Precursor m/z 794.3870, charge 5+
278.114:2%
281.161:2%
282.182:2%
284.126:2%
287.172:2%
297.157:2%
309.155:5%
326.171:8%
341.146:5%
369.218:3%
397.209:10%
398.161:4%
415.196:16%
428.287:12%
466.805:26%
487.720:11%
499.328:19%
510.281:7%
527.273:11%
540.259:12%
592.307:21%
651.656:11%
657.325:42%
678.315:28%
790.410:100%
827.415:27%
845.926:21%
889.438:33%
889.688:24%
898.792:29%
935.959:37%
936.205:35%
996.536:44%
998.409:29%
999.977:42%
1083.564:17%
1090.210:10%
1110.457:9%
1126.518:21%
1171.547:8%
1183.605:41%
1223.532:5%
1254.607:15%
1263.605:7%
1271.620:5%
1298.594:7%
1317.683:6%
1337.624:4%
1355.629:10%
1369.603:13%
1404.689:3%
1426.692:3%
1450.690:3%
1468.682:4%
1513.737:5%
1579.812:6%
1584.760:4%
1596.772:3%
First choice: DLWASKSDNEETLGRPAQPPNAGESPHSPGVEDAPIAK [60%] / other [40%]
Ions assigned:
- y4, 428.29
- y5, 499.33
- y10, 996.54
- y11, 1083.56
- y13, 1317.68
- y14, 1404.69
- y20(3+), 657.33
- b3, 415.20
- b17(2+), 935.96
- b18(2+), 999.98
- int(API), 282.18
- int(DAP), 284.13
- int(ASK), 287.17
- int(PAQ), 297.16
- int(PPN), 309.16
- int(DAPI), 397.21

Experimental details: Origin (species): Mus musculus. The sample: material: nuclear extract; extract: GFP-trap immunoprecipitate. The digest was prepared with trypsin. Spectra were recorded on Q Exactive HF-X using HCD fragmentation.